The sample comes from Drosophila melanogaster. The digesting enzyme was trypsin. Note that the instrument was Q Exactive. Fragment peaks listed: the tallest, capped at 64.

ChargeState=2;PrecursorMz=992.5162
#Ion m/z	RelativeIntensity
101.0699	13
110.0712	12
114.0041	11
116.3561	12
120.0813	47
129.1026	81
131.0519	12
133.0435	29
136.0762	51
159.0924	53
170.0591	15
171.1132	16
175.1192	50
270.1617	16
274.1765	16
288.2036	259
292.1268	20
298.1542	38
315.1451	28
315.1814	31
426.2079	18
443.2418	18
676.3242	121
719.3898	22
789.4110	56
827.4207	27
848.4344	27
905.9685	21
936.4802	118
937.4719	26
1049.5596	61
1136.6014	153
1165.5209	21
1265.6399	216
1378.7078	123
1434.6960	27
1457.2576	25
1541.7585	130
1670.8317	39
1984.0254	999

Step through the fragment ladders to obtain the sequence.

The precursor's neutral mass is 1983.018 Da, given m/z 992.5162 and charge 2+.

y series, reading in from the C-terminus, initial value water plus a proton (19.018):
y1 175.1192: +156.1014 = R
y2 288.2036: +113.0844 = L/I
y? 676.3242: +388.1206 = an unassigned stretch
y? 789.4110: +113.0868 = L/I
y? 936.4802: +147.0692 = F
y? 1049.5596: +113.0794 = L/I
y? 1136.6014: +87.0418 = S
y? 1265.6399: +129.0385 = E
y? 1378.7078: +113.0679 = L/I
Subtract the last y ion from the whole peptide (MH+): 605.32 = an unassigned stretch

Start at 1.007 (a proton) and follow the b series from the N-terminus:
b2 315.1814: +314.1741 = maybe K + W; order not shown
b3 443.2418: +128.0604 = Q
b5 719.3898: +276.1480 = maybe L/I + Y; order not shown
b6 848.4344: +129.0446 = E

Joining the ladders at b 443.2418 and y 1378.7078: 163.08 = Y

These steps get as far as {314.1741}QYLESLFL{388.1206}LR, leaving the gaps open. Read L as L or I.

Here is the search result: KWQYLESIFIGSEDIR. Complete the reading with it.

- KW: calculated 314.174, observed 314.1741
- GSED: calculated 388.123, observed 388.1206
The whole peptide comes to 1983.010 Da, against 1983.018 measured.

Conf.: 99%
Annotation: 1984.03 = prec; 288.20 = y2; 1265.64 = y11; 1136.60 = y10; 1378.71 = y12; 676.32 = y6; 936.48 = y8; 1049.56 = y9; 789.41 = y7; 159.09 = W immonium; 136.08 = Y immonium; 175.12 = y1; 120.08 = F immonium; 298.15 = b2-NH3; 315.18 = b2; 315.15 = internal WQ; 848.43 = b6; 719.39 = b5; 426.21 = b3-NH3; 443.24 = b3; 171.11 = internal IG; 101.07 = Q immonium